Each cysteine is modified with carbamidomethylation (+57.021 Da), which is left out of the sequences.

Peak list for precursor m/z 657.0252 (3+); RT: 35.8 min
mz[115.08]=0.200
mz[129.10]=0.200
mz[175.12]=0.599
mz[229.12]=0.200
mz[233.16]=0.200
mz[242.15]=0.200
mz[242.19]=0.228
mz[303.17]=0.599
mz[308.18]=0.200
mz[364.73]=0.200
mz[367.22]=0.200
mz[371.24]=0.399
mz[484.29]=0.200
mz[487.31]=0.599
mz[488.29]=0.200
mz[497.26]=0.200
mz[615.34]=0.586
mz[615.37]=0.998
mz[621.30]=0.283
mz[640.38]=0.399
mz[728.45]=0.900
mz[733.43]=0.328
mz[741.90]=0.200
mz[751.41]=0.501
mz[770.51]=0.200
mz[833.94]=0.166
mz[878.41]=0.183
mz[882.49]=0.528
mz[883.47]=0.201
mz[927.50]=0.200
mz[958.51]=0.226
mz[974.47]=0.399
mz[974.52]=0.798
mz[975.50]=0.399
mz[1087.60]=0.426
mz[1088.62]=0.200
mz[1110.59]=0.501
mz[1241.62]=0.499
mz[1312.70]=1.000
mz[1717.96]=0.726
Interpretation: LKEPPVSMIDMLQALQR [high]
Modifications: none | Elemental formula: C86H149N23O25S2 | Calculated monoisotopic mass: 1968.0536 Da | Matched intensity: 63% | Bonds covered: 11 of 16 | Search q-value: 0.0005 | Neutral mass: 1968.054 Da | Residues the ladder does not order: L1-K2, P4-S7, A14-L15
Assigned peaks:
mz[115.08]=0.200 (?)
mz[129.10]=0.200 (?)
mz[175.12]=0.599 (y1)
mz[229.12]=0.200 (int. ID)
mz[233.16]=0.200 (?)
mz[242.15]=0.200 (int. LQ)
mz[242.19]=0.228 (b2)
mz[303.17]=0.599 (y2)
mz[308.18]=0.200 (y5++)
mz[364.73]=0.200 (y6++)
mz[367.22]=0.200 (b7-H2O++)
mz[371.24]=0.399 (b3)
mz[484.29]=0.200 (?)
mz[487.31]=0.599 (y4)
mz[488.29]=0.200 (?)
mz[497.26]=0.200 (?)
mz[615.34]=0.586 (?)
mz[615.37]=0.998 (y5)
mz[621.30]=0.283 (b11++)
mz[640.38]=0.399 (?)
mz[728.45]=0.900 (y6)
mz[733.43]=0.328 (b7-H2O)
mz[741.90]=0.200 (b13++)
mz[751.41]=0.501 (b7)
mz[770.51]=0.200 (?)
mz[833.94]=0.166 (b15++)
mz[878.41]=0.183 (?)
mz[882.49]=0.528 (b8)
mz[883.47]=0.201 (?)
mz[927.50]=0.200 (?)
mz[958.51]=0.226 (?)
mz[974.47]=0.399 (?)
mz[974.52]=0.798 (y8)
mz[975.50]=0.399 (?)
mz[1087.60]=0.426 (y9)
mz[1088.62]=0.200 (y9 M+1)
mz[1110.59]=0.501 (b10)
mz[1241.62]=0.499 (b11)
mz[1312.70]=1.000 (?)
mz[1717.96]=0.726 (?)

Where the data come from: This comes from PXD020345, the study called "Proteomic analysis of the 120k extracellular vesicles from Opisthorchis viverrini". The sample was prepared from Opisthorchis viverrini. Vesicles from adult fluke culture medium purified by ultracentrifugation and an iodixanol gradient; trypsin shaving, sonication cargo release, Triton/SDS membrane solubilisation; in-gel digestion (5 slices); Eksigent nanoLC C18, TripleTOF 6600, positive mode, information-dependent acquisition. Recorded for this sample: material: 120k extracellular vesicles from adult worm excretory/secretory products; medium: RPMI 1640 with 1% glucose; extract: intravesicular cargo proteins (sonication release); fraction: gel slice 3. The protease used was trypsin. The mass spectrometer used for acquisition was TripleTOF 6600.